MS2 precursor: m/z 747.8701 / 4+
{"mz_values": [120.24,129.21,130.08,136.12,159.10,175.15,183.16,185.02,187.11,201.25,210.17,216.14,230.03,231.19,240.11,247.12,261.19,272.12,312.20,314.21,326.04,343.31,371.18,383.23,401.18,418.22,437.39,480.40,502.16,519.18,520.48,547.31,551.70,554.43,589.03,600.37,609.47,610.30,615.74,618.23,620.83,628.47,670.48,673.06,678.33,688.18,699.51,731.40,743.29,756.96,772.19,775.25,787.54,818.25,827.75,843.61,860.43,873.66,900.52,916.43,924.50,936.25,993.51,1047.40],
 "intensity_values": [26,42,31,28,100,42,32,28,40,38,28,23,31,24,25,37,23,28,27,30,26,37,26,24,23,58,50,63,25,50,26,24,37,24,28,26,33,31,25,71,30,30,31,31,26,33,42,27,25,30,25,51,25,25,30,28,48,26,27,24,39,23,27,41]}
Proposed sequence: VFDNLDALAAAAGTELGPTDWLEVTQDR (90%)
Precursor mass error: +0.0 ppm; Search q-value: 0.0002; Source protein: MaoC-like dehydratase (MSMEI_2149, I7G7I0); Residues: 3-30; Taxon: Mycolicibacterium smegmatis; Observed mass: 2987.451 Da; Order not fixed by the main ion series: V1-F2, D3-A7, L8-W21, L22-E23, Q26-D27
Fragment assignments: 159.10 W immonium | 175.15 y1 | 247.12 b2 | 272.12 y2-H2O | 401.18 y3-NH3 | 418.22 y3 | 502.16 y4-NH3 | 519.18 y4 | 618.23 y5 | 775.25 b7 | 860.43 y7

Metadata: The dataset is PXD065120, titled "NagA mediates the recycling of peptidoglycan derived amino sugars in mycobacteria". The sample was sourced from Mycolicibacterium smegmatis. Experimental condition: material: whole cells; medium: Middlebrook 7H9; time: mid-exponential phase (OD600 0.8); genotype: wild type. The proteins had been digested by trypsin. Note that the instrument was Orbitrap Fusion. Fragment tolerance: 0.5 m/z.